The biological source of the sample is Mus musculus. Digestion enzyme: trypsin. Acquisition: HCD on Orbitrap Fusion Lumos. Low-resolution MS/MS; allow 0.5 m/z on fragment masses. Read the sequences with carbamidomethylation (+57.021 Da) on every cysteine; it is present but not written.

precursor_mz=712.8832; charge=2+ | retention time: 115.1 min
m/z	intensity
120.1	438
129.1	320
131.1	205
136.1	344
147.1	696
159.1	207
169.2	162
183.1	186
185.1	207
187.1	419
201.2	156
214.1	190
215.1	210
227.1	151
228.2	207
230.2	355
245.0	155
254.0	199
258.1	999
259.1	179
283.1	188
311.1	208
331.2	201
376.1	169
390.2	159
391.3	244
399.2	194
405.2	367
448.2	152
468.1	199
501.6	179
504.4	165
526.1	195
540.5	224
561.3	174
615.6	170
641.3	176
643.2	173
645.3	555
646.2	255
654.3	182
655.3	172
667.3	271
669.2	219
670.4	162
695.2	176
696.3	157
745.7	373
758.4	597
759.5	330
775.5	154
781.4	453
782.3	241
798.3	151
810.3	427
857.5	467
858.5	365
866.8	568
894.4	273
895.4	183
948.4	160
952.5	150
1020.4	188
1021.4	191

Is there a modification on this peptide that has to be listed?
No, there is none to report.

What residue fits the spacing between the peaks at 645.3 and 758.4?
With a residue mass of 113.1, leucine or isoleucine (L/I) matches the gap of 113.1.

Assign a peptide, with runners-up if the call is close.
AWFYVLGENVVK
How sure: almost certain
Other possibilities: none

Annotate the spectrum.
147.1 y1, 645.3 y6, 758.4 y7, 857.5 y8, 1020.4 y9, 258.1 b2, 405.2 b3, 667.3 b5, 129.1 y1-H2O, 228.2 y2-H2O, 948.4 b8-H2O, 230.2 a2, 120.1 Imm-F, 136.1 Imm-Y, 159.1 Imm-W, 646.2 y6 isotope, 759.5 y7 isotope